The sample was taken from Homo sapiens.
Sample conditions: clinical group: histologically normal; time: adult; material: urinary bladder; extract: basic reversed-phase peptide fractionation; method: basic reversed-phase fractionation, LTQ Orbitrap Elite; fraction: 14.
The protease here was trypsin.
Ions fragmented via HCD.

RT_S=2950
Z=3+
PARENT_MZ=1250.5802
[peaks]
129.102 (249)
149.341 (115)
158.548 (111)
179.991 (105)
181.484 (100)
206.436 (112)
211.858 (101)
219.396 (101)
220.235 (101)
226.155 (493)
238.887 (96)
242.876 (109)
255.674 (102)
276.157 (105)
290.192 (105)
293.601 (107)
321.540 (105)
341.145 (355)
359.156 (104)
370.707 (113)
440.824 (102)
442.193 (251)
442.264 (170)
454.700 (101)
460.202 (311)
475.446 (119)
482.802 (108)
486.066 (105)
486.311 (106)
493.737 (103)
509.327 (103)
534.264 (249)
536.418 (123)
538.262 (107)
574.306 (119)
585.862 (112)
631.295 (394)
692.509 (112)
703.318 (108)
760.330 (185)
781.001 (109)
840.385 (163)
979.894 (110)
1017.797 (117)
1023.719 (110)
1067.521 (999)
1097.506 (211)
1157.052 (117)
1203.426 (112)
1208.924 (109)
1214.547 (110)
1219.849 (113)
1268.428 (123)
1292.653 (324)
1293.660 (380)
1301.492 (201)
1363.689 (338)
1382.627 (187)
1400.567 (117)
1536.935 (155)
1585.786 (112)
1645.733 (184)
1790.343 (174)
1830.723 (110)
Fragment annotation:
- y2 +EK, 276.157
- y5 +PEE, 631.295
- y6 +E, 760.330
- y9 +PPI, 1067.521
- y9++, 534.264
- y11 +PK, 1292.653
- y12 +A, 1363.689
- b3 +ETQ, 359.156
- b4 +T, 460.202
- y1-H2O, 129.102
- b3-H2O, 341.145
- b4-H2O, 442.193
- b8-H2O, 840.385
- y11 isotope, 1293.660
Assignment: ETQTPVMAQPKEDEEEDDDVVAPKPPIEPEEEK at M+1
Chance of being right: 85%
Other possibilities: -
Calculated monoisotopic mass: 3747.7197 Da
Source protein: Cytoplasmic dynein 1 intermediate chain 2 (DYNC1I2, Q13409)
Species: Homo sapiens